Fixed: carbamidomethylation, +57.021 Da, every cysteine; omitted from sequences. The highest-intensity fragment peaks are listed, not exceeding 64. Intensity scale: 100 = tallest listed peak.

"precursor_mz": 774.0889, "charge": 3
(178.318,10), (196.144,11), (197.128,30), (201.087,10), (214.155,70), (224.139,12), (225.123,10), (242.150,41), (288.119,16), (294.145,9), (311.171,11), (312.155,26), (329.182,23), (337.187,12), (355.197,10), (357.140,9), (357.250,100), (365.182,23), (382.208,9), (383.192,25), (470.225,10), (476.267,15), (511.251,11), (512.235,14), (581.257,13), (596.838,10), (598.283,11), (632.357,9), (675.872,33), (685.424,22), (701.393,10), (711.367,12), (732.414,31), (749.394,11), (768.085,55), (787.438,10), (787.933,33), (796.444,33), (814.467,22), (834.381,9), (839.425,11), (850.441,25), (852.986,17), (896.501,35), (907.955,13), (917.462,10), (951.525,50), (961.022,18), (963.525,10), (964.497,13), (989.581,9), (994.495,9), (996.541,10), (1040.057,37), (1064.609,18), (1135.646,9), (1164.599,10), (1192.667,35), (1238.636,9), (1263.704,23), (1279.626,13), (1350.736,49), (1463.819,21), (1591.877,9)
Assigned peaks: 357.250 is y3, 214.155 is a2, 768.085 is prec-H2O+++, 951.525 is y9, 1350.736 is y14, 242.150 is b2, 1040.057 is y21++, 1192.667 is y12, 896.501 is y18++, 787.933 is y16-NH3++, 675.872 is y14++, 796.444 is y16++, 732.414 is y15++, 312.155 is b3-NH3, 383.192 is b4-NH3, 1263.704 is y13, 329.182 is b3, 814.467 is y8, 685.424 is y7, 1463.819 is y15, 961.022 is y19++, 1064.609 is y10, 852.986 is y17++, 288.119 is internal SAE, 476.267 is y9++, 512.235 is b5-NH3, 711.367 is b7-H2O, 224.139 is b2-H2O, 511.251 is b5-H2O, 598.283 is b6-H2O, 311.171 is b3-H2O, 839.425 is b8-H2O, 787.438 is y16-H2O++, 225.123 is b2-NH3, 996.541 is y20++, 201.087 is internal AE, 596.838 is y12++, 632.357 is y13++, 1135.646 is y11, 382.208 is b4-H2O, 1238.636 is b13-H2O, 1591.877 is y16
Top candidate: QLSAESIQLSAGAIHEGASIPLK
Probability correct: 99%
Elemental formula: C101H170N28O34; Monoisotopic mass: 2319.2434 Da; Bond coverage: 16 of 22; Measured neutral mass: 2319.245 Da; Order not shown by the fragments: Q1-L2, G17-I20, P21-K23
Likely interfering peptide: IGVDSNLTFLDAQR (2+, m/z 774.90): 749.394 is y6, 850.441 is y7, 963.525 is y8, 1164.599 is y10, 1279.626 is y11

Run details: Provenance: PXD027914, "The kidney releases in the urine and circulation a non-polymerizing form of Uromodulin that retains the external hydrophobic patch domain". Recorded for this sample: organism: Homo sapiens; method: Orbitrap Fusion Lumos, trypsin digest, EThcD. Peptides were generated by digestion with trypsin. Note that fragmentation was by HCD.